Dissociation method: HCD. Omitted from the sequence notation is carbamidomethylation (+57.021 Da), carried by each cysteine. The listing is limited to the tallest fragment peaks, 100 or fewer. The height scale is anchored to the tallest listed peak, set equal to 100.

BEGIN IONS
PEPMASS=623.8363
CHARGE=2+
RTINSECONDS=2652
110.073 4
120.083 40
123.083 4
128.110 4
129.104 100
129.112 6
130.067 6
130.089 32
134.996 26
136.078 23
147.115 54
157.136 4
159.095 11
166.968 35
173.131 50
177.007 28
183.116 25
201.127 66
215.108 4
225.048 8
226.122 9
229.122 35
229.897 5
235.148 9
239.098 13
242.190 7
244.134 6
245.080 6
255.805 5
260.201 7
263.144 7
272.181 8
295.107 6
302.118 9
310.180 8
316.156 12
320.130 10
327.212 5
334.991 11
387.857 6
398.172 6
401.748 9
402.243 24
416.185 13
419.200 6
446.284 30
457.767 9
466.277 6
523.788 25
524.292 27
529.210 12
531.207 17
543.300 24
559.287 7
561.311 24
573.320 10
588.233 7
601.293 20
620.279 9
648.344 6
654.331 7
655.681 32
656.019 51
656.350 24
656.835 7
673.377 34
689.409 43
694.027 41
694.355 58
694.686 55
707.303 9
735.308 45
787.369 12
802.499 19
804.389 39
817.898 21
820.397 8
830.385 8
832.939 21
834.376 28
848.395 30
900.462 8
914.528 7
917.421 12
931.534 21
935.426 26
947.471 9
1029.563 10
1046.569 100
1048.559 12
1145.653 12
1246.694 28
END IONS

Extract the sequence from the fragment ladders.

A neutral mass of 1245.658 Da follows from the precursor at m/z 623.8363 with charge 2+.

y series (read from the C-terminus; start 19.018, water plus a proton):
y1 147.115: +128.097 = K
y2 260.201: +113.086 = L/I
y3 446.284: +186.083 = W
y4 561.311: +115.027 = D
y5 689.409: +128.098 = K
y6 802.499: +113.090 = L/I
y7 931.534: +129.035 = E
y8 1046.569: +115.035 = D
Final y -> MH+: 200.10 = possibly A + E, or L/I + S, or T + V

b fragments, read from the N-terminus, starting with one proton (1.007):
b2 201.127: +200.120 = possibly L/I + S, or T + V
b3 316.156: +115.029 = D

Combined: [gap 200.120]DELKDWLK. These steps give only the mass of each gap. I and L are not distinguished.

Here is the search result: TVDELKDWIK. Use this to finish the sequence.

TV accounts for the 200.120 gap (calc. 200.116).
The peptide's calculated mass is 1245.661 Da.

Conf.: almost certain
Annotation: 129.10 (y1-H2O); 130.09 (y1-NH3); 147.12 (y1); 159.10 (immonium W); 173.13 (a2); 183.12 (b2-H2O); 201.13 (b2); 242.19 (y2-H2O); 260.20 (y2); 316.16 (b3); 401.75 (y6++); 446.28 (y3); 466.28 (y7++); 523.79 (y8++); 524.29 (y8++ 13C); 543.30 (y4-H2O); 561.31 (y4); 573.32 (y9++); 689.41 (y5); 802.50 (y6); 931.53 (y7); 1046.57 (y8); 1246.69 (precursor)